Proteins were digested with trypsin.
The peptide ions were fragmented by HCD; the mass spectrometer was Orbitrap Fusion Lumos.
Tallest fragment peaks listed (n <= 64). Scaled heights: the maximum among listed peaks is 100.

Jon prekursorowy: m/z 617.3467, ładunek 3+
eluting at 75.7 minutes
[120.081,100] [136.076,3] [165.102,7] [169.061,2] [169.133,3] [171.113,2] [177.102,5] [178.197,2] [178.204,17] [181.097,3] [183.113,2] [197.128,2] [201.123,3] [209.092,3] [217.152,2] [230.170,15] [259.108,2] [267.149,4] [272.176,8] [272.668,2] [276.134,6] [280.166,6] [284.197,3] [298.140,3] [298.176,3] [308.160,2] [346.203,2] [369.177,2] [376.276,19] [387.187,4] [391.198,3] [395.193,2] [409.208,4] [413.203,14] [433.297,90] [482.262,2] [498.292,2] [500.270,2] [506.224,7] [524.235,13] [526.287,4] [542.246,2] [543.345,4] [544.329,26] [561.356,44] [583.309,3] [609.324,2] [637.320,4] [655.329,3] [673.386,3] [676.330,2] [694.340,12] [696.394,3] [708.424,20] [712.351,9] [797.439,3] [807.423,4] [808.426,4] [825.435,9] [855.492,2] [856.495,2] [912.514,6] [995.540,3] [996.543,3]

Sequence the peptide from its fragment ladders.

From precursor m/z 617.3467 and charge 3+, the neutral mass comes to 1849.018 Da.

We read the y series from the C-terminus, starting from water plus a proton (19.018):
y1 376.276: +357.258 = K(+229.16)
y2 433.297: +57.021 = G
y3 561.356: +128.059 = Q
y4 708.424: +147.068 = F
y5 855.492: +147.068 = F
y6 912.514: +57.022 = G
The whole peptide (MH+) lies 937.51 above the last y ion, matching an open gap

b series (read from the N-terminus; start 1.007, a proton):
b ion 542.246: +541.239 = an open gap
b ion 655.329: +113.083 = L/I
b ion 712.351: +57.022 = G
b ion 825.435: +113.084 = L/I
b ion 995.540: +170.105 = perhaps A + V, or G + L/I (order unknown)

Across the two ladders, b 825.435 to the complement of y 912.514: 113.08 = L/I

That gives (541.239 Da)LGLLGFFQGK(tmt); these steps do not settle the rest. Read L as L or I.

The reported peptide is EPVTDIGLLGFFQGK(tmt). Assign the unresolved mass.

541.239: EPVTD, 541.238 by calculation
Calculated mass 1849.019 Da; observed 1849.018 Da.

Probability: 0.99
Peak labels:
120.08	imm F
169.13	int. PV-CO
171.11	int. IG
183.11	int. VT-H2O
197.13	int. PV
201.12	int. VT
209.09	b2-H2O
217.15	y2++
230.17	tag ion
272.67	y3-NH3++
276.13	int. FQ
284.20	int. IGL
298.18	a3
308.16	b3-H2O
346.20	y4-NH3++
376.28	y1
387.19	int. TDIG
409.21	b4-H2O
413.20	int. PVTD
433.30	y2
524.24	b5-H2O
526.29	int. PVTDI
542.25	b5
543.35	y3-H2O
544.33	y3-NH3
561.36	y3
583.31	int. PVTDIG
637.32	b6-H2O
655.33	b6
694.34	b7-H2O
708.42	y4
712.35	b7
797.44	a8
807.42	b8-H2O
808.43	b8-H2O M+1
825.44	b8
855.49	y5
856.50	y5 M+1
912.51	y6
995.54	b10
996.54	b10 M+1